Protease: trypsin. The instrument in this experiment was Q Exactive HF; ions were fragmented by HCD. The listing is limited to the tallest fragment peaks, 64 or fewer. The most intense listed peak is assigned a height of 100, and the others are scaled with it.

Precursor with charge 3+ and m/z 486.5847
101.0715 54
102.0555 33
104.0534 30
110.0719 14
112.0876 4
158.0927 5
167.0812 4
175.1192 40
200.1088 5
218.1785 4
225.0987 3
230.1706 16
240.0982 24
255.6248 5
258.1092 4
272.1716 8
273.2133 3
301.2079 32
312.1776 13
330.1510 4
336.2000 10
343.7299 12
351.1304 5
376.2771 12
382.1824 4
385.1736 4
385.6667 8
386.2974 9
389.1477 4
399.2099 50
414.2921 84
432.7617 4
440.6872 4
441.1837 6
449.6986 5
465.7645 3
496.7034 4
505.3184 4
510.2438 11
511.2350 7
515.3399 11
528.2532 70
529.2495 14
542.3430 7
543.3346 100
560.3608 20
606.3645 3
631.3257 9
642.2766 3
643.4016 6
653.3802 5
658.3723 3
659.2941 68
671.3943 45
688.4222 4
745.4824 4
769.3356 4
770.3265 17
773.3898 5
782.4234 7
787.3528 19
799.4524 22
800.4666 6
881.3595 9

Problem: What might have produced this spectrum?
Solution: {"(+229.16)-ALEQQMESHR": 0.99}

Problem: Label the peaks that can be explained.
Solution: 101.0715 = imm Q | 102.0555 = imm E | 104.0534 = imm M | 110.0719 = imm H | 112.0876 = imm R-NH3 | 158.0927 = y_1-NH3 | 175.1192 = y_1 | 200.1088 = y_3^2 | 225.0987 = internal-SH | 230.1706 = tag ion | 240.0982 = internal-EQ-H2O | 255.6248 = y_4-H2O^2 | 258.1092 = internal-EQ | 273.2133 = a_1 | 301.2079 = b_1 | 312.1776 = y_2 | 330.1510 = y_5^2 | 382.1824 = y_3-NH3 | 385.1736 = y_6-H2O^2 | 385.6667 = y_6-NH3^2 | 386.2974 = a_2 | 389.1477 = internal-QME | 399.2099 = y_3 | 414.2921 = b_2 | 449.6986 = y_7-NH3^2 | 510.2438 = y_4-H2O | 515.3399 = a_3 | 528.2532 = y_4 | 543.3346 = b_3 | 643.4016 = a_4 | 653.3802 = b_4-H2O | 659.2941 = y_5 | 671.3943 = b_4 | 769.3356 = y_6-H2O | 770.3265 = y_6-NH3 | 782.4234 = b_5-NH3 | 787.3528 = y_6 | 799.4524 = b_5

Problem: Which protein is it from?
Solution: Kinesin heavy chain isoform 5C (Kif5c, P56536), residues 701 to 710.

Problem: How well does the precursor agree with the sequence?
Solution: The theoretical value, m/z 486.5838, yields a relative error of +1.9 ppm.

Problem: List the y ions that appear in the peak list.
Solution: y1, y2, y3, y4, y5 and y6.